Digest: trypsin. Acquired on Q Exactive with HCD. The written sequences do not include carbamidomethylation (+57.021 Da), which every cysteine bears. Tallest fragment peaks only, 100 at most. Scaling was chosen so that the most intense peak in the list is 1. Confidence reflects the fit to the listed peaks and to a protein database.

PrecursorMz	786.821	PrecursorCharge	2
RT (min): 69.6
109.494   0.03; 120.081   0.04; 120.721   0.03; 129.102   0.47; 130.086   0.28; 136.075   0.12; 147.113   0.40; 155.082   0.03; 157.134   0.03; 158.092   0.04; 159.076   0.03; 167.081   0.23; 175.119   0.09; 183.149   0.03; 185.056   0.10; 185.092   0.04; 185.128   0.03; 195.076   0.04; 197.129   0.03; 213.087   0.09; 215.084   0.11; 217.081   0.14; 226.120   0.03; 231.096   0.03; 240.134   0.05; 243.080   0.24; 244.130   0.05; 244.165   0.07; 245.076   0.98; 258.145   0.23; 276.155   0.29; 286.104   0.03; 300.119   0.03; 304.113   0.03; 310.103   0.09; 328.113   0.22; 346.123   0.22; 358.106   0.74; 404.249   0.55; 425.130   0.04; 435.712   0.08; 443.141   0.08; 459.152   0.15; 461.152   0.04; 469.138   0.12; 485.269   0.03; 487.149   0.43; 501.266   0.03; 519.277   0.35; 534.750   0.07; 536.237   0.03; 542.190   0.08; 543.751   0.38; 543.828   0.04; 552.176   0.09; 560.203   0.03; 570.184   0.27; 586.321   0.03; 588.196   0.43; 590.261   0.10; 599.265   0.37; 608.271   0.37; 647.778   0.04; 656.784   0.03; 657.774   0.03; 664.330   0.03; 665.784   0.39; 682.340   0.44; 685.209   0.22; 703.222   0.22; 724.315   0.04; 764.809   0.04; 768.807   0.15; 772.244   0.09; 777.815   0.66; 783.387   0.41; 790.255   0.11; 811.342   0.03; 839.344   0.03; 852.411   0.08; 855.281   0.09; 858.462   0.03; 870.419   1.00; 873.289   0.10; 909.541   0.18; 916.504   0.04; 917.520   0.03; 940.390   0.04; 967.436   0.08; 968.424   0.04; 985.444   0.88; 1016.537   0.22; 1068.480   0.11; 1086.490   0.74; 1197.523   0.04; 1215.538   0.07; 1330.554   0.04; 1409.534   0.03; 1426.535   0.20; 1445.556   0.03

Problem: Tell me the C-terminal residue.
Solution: Lysine (K).

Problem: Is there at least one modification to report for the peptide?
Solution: Yes, cyclisation to pyroglutamate on the N-terminus.

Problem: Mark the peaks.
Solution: y1 +K at 147.113, y2 +E at 276.155, y3 +K at 404.249, y4 +D at 519.277, y5 +Y at 682.340, y6 +T at 783.387, y7 +S at 870.419, y7++ at 435.712, y8 +D at 985.444, y9 +T at 1086.490, y9++ at 543.751, y10 +E at 1215.538, y10++ at 608.271, y11 +D at 1330.554, y11++ at 665.784, b2 +[Gln->pyro-Glu]-QM at 243.080, b3 +D at 358.106, b4 +E at 487.149, b5 +T at 588.196, b6 +D at 703.222, b7 +S at 790.255, b12 at 1426.535, y1-H2O at 129.102, y1-NH3 at 130.086, y2-H2O at 258.145, y4-H2O at 501.266, y5-H2O at 664.330, y7-H2O at 852.411, y8-H2O at 967.436, y8-NH3 at 968.424, y9-H2O at 1068.480, y9-H2O++ at 534.750, y10-H2O at 1197.523, y10-H2O++ at 599.265, y11-H2O++ at 656.784, b4-H2O at 469.138, b5-H2O at 570.184, b6-H2O at 685.209, b7-H2O at 772.244, b8-H2O at 873.289, a2 at 215.084, a4 at 459.152, a5 at 560.203, prec-H2O++ at 777.815, internal-ET-H2O at 213.087, internal-TD at 217.081, internal-ET at 231.096, internal-DK at 244.130, internal-DE at 245.076, internal-TDS-H2O at 286.104, internal-TDS at 304.113, internal-DET-H2O at 328.113, internal-DET at 346.123, internal-DETD at 461.152, internal-YDKE at 536.237, immonium Y at 136.075

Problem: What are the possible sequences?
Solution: [Gln->pyro-Glu]-QMDETDSTYDKEK 99%

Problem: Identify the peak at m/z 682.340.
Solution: m/z 682.340 is identified as y5, representing the last 5 residues (YDKEK), charge 1+.

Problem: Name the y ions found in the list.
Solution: y1, y2, y3, y4, y5, y6, y7, y8, y9, y10 and y11.